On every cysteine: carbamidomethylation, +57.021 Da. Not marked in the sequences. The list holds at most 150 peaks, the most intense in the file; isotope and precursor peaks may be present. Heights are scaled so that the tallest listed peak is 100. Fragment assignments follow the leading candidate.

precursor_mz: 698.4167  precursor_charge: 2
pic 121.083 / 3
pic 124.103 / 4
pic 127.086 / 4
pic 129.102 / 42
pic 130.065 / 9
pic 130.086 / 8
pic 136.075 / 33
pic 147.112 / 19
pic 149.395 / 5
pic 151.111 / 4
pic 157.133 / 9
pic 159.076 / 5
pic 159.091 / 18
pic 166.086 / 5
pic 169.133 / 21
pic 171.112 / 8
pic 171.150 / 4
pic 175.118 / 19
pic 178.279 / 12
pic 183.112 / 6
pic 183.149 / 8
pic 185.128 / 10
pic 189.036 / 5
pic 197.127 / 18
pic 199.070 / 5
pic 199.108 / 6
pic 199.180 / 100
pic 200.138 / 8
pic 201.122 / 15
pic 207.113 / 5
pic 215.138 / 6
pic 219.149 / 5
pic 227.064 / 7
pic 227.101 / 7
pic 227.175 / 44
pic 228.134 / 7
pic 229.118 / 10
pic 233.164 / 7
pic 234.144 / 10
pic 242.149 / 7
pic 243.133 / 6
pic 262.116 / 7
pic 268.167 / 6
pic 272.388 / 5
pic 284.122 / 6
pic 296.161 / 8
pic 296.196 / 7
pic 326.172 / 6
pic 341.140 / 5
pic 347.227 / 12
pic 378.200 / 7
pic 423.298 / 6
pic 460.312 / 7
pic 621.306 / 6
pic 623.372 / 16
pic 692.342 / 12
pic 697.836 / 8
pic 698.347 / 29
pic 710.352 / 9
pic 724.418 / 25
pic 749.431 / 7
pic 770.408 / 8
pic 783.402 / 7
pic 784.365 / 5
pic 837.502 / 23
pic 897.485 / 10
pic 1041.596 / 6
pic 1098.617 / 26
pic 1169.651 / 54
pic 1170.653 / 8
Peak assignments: y1-H2O (129.102); y1-NH3 (130.086); Imm-Y (136.075); y1 (147.112); internal-LA-CO (157.133); internal-LS-H2O (183.112); internal-LA (185.128); internal-LT-H2O (197.127); a2 (199.180); internal-LS (201.122); internal-LT (215.138); b2 (227.175); y2 (234.144); internal-LAG (242.149); internal-GGF (262.116); y3 (347.227); internal-LTY (378.200); y4 (460.312); y5 (623.372); y6 (724.418); y7 (837.502); y9 (1041.596); y10 (1098.617); y11 (1169.651); y11 iso1 (1170.653)
Putative peptide: LLAGGFLTYILSK
Est. probability: 99%
Runners-up: none
Modified residues: none
Formula: C68H110N14O17
Explained intensity: 59%
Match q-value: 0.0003
Measured neutral mass: 1394.819 Da
Residues the ladder does not order: G5-F6

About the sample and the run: Metaproteomic survey of the coral holobiont in nine reef-building coral species sampled as apparently healthy colonies or colonies with Stony Coral Tissue Loss Disease (SCTLD), to find molecular traits of disease progression shared across species. The runs here cover six species. The sample: organism: Dichocoenia stokesii; material: coral nubbin (tissue with skeleton). Proteins were digested with trypsin. Measured on Orbitrap Fusion Lumos.